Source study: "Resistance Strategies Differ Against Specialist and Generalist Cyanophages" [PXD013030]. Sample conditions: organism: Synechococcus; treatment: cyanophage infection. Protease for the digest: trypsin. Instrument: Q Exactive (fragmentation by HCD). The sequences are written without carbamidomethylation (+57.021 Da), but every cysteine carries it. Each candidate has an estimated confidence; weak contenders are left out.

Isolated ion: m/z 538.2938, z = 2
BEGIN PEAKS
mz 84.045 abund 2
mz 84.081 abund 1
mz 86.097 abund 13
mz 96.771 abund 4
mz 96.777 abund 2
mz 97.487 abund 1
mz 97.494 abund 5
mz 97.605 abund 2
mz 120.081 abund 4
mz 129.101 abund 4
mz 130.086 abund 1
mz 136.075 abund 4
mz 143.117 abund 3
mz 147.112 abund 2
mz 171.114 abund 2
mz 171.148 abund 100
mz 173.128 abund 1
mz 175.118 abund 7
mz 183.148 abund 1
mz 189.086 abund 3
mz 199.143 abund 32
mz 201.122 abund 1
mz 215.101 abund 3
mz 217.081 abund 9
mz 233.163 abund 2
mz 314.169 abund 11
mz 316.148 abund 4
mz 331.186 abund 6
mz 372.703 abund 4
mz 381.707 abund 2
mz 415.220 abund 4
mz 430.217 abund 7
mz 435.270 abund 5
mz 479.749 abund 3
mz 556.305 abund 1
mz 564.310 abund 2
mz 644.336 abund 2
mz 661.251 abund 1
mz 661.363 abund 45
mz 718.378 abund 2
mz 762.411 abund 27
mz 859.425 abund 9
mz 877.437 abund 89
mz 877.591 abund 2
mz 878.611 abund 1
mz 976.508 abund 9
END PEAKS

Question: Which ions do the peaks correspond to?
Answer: 84.05 [imm E-18] | 86.10 [imm L/I] | 120.08 [imm F] | 171.15 [a2] | 175.12 [y1] | 189.09 [DT-28 internal] | 199.14 [b2] | 215.10 [VD internal] | 217.08 [DT internal] | 314.17 [b3] | 316.15 [VDT internal] | 331.19 [y5(2+)] | 372.70 [y6-18(2+)] | 381.71 [y6(2+)] | 415.22 [b4] | 430.22 [y7-18(2+)] | 435.27 [y3] | 479.75 [y8-18(2+)] | 564.31 [y4] | 644.34 [y5-17] | 661.36 [y5] | 762.41 [y6] | 859.43 [y7-18] | 877.44 [y7] | 976.51 [y8]

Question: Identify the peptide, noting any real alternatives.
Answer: VVDTPEFIR
Reliability: 0.99
Could also be: none close

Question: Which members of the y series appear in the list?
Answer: y1, y3, y4, y5, y6, y7 and y8.

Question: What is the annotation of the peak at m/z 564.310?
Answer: For m/z 564.310, the assignment is y4: the last 4 residues (EFIR), charge 1+.